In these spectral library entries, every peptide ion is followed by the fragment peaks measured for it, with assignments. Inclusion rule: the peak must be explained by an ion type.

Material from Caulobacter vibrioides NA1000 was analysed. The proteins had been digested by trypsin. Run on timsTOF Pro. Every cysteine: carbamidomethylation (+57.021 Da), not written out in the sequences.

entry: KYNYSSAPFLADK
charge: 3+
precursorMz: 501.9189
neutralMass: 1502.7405
msms:
  245.116: 12  # y2-NH3
  319.647: 12  # b5-H2O 2+
  333.178: 31  # y3
  358.214: 36  # int. PFL
  381.215: 11  # y7 2+
  446.260: 65  # y4
  569.273: 17  # b4
  593.331: 100  # y5
  638.291: 22  # b5-H2O
  690.379: 75  # y6
  743.339: 26  # b6
  814.375: 60  # b7
Certainty: almost certain, 99%

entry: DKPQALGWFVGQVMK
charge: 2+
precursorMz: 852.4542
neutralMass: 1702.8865
msms:
  278.153: 2  # y2
  297.154: 1  # int. PQA
  505.278: 1  # y4
  540.283: 2  # b5
  562.296: 4  # y5
  600.314: 2  # b11 2+
  636.338: 1  # b6-NH3
  653.363: 3  # b6
  713.879: 1  # b13 2+
  794.938: 1  # y14 2+
  808.436: 2  # y7
  843.449: 1  # prec-H2O 2+
  843.939: 2  # prec-NH3 2+
  896.469: 1  # b8
  1043.520: 1  # b9
  1051.540: 6  # y9
  1164.636: 2  # y10
  1460.783: 20  # y13
  1703.894: 100  # prec
Certainty: almost certain, 99%